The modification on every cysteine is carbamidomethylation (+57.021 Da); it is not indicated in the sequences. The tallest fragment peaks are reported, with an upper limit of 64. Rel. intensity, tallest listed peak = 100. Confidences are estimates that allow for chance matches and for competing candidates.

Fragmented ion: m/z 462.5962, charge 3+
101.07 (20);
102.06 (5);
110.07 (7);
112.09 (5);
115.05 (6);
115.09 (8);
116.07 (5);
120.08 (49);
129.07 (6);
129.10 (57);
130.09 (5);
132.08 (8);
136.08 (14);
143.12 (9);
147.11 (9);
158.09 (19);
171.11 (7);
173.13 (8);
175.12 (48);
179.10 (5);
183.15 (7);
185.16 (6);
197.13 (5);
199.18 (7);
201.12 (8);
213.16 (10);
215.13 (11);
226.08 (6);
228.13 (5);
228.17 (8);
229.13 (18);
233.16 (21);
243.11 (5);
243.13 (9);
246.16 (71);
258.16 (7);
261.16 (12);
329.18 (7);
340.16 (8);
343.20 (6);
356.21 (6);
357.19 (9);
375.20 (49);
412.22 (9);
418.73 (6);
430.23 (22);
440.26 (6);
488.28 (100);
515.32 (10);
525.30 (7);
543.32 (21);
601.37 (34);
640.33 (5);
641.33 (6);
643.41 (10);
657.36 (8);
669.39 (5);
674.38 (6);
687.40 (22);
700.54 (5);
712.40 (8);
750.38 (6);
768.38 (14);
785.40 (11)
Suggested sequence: KVDSLNQLLEAR (very strong)
Mods: none | Elemental formula: C59H104N18O20 | Monoisotopic mass: 1384.7674 Da | Explained intensity: 59% | Bonds covered: 10 of 11 | Neutral mass: 1384.767 Da | Stretches of unproven order: K1-V2
Peak assignments:
| m/z | ion |
|---|---|
| 101.07 | Imm-Q |
| 102.06 | Imm-E |
| 112.09 | Imm-R-NH3 |
| 158.09 | y_1-NH3+ |
| 173.13 | int. SL-CO |
| 175.12 | y_1+ |
| 179.10 | y_3-H2O++ |
| 201.12 | int. SL |
| 228.13 | int. LN |
| 228.17 | b_2+ |
| 229.13 | y_2-NH3+ |
| 243.11 | int. NQ |
| 243.13 | int. LE |
| 246.16 | y_2+ |
| 329.18 | b_6++ |
| 343.20 | b_3+ |
| 356.21 | y_6-H2O++ |
| 357.19 | y_3-H2O+ |
| 375.20 | y_3+ |
| 412.22 | b_4-H2O+ |
| 430.23 | b_4+ |
| 488.28 | y_4+ |
| 515.32 | a_5+ |
| 525.30 | b_5-H2O+ |
| 543.32 | b_5+ |
| 601.37 | y_5+ |
| 640.33 | b_6-NH3+ |
| 657.36 | b_6+ |
| 712.40 | y_6-NH3+ |
| 768.38 | b_7-NH3+ |

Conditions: Proteolytic enzyme: trypsin. Precursors were fragmented using HCD; instrument: Q Exactive.